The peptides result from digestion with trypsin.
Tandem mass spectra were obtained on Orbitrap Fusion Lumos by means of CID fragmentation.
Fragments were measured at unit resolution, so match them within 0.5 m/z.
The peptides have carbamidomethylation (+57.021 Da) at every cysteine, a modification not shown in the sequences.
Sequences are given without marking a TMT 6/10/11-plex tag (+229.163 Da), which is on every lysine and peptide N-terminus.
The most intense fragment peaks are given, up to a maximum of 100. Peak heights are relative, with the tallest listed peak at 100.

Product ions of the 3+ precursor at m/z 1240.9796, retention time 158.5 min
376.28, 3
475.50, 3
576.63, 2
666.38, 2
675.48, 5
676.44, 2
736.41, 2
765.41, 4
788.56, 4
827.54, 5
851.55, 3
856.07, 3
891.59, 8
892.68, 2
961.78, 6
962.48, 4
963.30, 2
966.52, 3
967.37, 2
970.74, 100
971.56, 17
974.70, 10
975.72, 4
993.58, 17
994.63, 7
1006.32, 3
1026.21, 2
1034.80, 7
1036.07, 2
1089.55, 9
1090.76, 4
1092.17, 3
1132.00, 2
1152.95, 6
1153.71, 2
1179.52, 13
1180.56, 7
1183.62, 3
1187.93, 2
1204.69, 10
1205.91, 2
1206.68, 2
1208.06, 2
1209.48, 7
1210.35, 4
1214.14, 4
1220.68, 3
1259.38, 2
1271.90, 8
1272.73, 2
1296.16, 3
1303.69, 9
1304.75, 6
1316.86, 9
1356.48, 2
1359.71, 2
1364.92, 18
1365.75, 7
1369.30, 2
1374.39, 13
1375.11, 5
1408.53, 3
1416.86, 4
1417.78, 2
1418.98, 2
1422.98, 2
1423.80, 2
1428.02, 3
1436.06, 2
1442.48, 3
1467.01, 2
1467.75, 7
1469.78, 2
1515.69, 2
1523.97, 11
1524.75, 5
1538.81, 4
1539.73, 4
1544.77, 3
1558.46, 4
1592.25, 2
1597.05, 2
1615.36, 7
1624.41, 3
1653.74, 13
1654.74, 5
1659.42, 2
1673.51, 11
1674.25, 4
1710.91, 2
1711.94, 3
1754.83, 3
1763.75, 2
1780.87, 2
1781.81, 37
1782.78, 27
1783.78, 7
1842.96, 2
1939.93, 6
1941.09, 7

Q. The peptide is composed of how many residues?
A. It contains 29 residues.

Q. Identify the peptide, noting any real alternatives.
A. EGIHVLDWPFDDGAPPSNQIVDDWLSLVK (high)

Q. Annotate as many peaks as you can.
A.
y1	376.28
y4	675.48
y4 M+1	676.44
b5	765.41
y5	788.56
b12^2	827.54
b14^2	891.59
y15^2	970.74
y6	974.70
y6 M+1	975.72
b7	993.58
b7 M+1	994.63
y17^2	1034.80
y7	1089.55
y18^2	1092.17
b19^2	1152.95
b8	1179.52
b8 M+1	1180.56
y8	1204.69
b20^2	1209.48
b21^2	1259.38
y21^2	1271.90
y9	1303.69
y9 M+1	1304.75
b22^2	1316.86
y22^2	1364.92
b23^2	1374.39
y10	1416.86
y10 M+1	1417.78
b25^2	1523.97
b11	1538.81
b11 M+1	1539.73
y11	1544.77
b12	1653.74
b12 M+1	1654.74
b28^2	1673.51
b13	1710.91
b13 M+1	1711.94
b14	1781.81
b14 M+1	1782.78
y14	1842.96
y15	1939.93
y15 M+1	1941.09

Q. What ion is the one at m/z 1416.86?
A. The annotation at m/z 1416.86 is y10, which stands for the last 10 residues (IVDDWLSLVK), charge 1+.

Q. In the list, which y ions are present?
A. y1, y4, y5, y6, y7, y8, y9, y10, y11, y14, y15, y17, y18, y21 and y22.

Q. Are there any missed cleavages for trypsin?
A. No missed cleavages.